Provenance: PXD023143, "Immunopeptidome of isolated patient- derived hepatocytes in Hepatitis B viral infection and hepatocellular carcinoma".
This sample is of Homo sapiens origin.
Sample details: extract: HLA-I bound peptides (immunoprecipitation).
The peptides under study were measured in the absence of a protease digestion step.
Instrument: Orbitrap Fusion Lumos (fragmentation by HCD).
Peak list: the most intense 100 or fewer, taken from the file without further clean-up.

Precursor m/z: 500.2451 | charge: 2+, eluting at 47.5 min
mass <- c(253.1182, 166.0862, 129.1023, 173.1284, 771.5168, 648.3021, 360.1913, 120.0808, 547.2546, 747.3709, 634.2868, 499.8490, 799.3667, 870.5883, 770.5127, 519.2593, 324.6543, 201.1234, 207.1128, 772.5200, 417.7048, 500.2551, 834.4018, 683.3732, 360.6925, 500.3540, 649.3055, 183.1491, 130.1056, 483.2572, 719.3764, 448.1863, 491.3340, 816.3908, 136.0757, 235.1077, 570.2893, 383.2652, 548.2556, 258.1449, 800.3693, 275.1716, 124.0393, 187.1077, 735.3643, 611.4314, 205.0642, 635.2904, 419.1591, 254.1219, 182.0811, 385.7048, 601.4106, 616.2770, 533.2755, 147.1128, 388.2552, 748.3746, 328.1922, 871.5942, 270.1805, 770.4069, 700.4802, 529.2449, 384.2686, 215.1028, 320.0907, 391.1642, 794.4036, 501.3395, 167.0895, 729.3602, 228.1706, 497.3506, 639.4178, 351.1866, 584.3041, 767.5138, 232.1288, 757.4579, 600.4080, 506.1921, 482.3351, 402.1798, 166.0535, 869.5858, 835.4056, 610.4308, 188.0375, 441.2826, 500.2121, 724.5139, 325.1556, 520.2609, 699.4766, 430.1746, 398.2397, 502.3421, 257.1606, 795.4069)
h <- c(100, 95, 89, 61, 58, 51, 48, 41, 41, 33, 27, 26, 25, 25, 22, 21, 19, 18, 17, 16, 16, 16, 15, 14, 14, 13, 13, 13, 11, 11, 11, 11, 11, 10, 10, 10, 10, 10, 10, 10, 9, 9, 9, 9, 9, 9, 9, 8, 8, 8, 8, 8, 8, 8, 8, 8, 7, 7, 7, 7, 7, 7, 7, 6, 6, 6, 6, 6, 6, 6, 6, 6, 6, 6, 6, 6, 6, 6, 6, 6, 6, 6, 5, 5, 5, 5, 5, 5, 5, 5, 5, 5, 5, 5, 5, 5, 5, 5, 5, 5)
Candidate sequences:
- TVKGM[+15.9949]DVSF 99%
Modifications: oxidation on M5
Molecular formula: C43H70N10O15S
Mass error: +1.4 ppm
Share of listed intensity explained: 44%
Backbone bonds with an ion: 5 of 8
Precursor neutral mass: 998.476 Da
Fragment annotation: 253.12: y2+ | 166.09: y1+ | 173.13: a2+ | 648.30: b6+ | 120.08: imm F | 747.37: b7+ | 799.37: y7+ | 324.65: b6++ | 201.12: b2+ | 417.70: b8++ | 834.40: b8+ | 683.37: b7-CH4SO+ | 649.31: b6+ M+1 | 719.38: a7+ | 448.19: internal KGM[+15.9949]D | 816.39: b8-H2O+ | 235.11: y2-H2O+ | 800.37: y7+ M+1 | 735.36: y7-CH4SO+ | 419.16: internal GM[+15.9949]DV | 254.12: y2+ M+1 | 533.28: b5+ | 748.37: b7+ M+1 | 770.41: b8-CH4SO+ | 320.09: internal GM[+15.9949]D | 167.09: y1+ M+1 | 729.36: b7-H2O+ | 584.30: b6-CH4SO+ | 835.41: b8+ M+1 | 325.16: b6++ M+1